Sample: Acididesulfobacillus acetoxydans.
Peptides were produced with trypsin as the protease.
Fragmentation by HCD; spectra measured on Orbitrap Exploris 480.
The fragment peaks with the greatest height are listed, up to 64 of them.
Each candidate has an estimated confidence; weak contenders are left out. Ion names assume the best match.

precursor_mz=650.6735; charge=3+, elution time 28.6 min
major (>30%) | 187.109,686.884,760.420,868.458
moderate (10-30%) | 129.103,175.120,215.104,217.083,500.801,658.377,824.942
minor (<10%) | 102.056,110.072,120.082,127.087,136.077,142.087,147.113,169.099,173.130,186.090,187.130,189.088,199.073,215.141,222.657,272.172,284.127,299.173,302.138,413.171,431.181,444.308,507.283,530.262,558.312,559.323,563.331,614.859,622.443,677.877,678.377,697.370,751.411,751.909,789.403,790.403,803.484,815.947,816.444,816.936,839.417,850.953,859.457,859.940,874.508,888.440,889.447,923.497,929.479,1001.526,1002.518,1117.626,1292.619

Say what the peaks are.
- y1 +R, 175.120
- y3 +IR, 444.308
- y3^2+, 222.657
- y8^2+, 500.801
- y9^2+ +D, 558.312
- y10^2+ +L, 614.859
- y11^2+ +S, 658.377
- y12^2+ +G, 686.884
- y13^2+ +F, 760.420
- y14^2+ +E, 824.942
- y15^2+ +S, 868.458
- b2 +DV, 215.104
- b3 +S, 302.138
- b4 +E, 431.181
- b16^2+, 888.440
- y12-18^2+, 677.877
- y12-17^2+, 678.377
- y13-18^2+, 751.411
- y13-17^2+, 751.909
- y14-18^2+, 815.947
- y15-18^2+, 859.457
- y15-17^2+, 859.940
- b3-18, 284.127
- b4-18, 413.171
- a2, 187.109
- internal SE-28, 189.088
- internal SE-18, 199.073
- internal SE, 217.083
- imm E, 102.056
- imm F, 120.082
- y14-18^2+ isotope, 816.444

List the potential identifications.
DVSEFGSLDELKADIRR (prob. 0.99)

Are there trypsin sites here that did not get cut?
2 missed: after K12 and R16.